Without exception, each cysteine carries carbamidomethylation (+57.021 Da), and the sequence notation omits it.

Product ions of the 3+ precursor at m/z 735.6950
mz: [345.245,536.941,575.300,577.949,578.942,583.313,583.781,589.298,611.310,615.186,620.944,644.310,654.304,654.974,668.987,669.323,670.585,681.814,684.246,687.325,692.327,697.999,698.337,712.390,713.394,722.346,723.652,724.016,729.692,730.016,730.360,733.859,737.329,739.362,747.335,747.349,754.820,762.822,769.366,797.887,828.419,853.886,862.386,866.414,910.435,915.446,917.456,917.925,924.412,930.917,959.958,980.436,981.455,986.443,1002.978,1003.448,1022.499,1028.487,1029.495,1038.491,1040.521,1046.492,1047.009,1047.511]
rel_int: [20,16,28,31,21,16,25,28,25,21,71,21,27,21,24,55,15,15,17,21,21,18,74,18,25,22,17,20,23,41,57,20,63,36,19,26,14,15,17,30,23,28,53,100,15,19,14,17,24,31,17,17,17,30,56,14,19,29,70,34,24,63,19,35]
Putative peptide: ISSSVHQTSLHNSDTEHVVK (0.99)
Molecular formula: C92H149N29O34
Calculated mass: 2204.0822 Da
Mass error: -8.6 ppm
Intensity explained: 42%
Bond coverage: 11 of 19
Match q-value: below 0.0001
Measured neutral mass: 2204.063 Da
Peptide ends: one end was not made by the enzyme
Residues the ladder does not order: S3-V5, T8-L10, N12-D14, T15-E16, V19-K20
Interpreted peaks:
345.245  y3
583.313  a6
589.298  b11++
611.310  b6
668.987  y18+++
669.323  y18+++ M+1
697.999  y19+++
712.390  y6
722.346  b7-NH3
729.692  prec-H2O+++
730.016  prec-NH3+++
733.859  y13++
739.362  b7
747.349  b14++
797.887  y14++
862.386  b16++
866.414  y15++
930.917  b17++
980.436  b18++
1002.978  y18++
1028.487  y9
1040.521  b10
1046.492  y19++

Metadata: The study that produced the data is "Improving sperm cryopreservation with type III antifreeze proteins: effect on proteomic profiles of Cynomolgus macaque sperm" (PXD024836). Washed sperm were sonicated in lysis buffer, and protein was quantified by BCA and digested with trypsin. Peptides were separated on a 25 cm C18 column with a nanoElute UHPLC and analysed label-free on a timsTOF Pro in PASEF mode. The sample: organism: Macaca fascicularis; material: sperm. For digestion, trypsin was used. The peptides were measured on timsTOF Pro.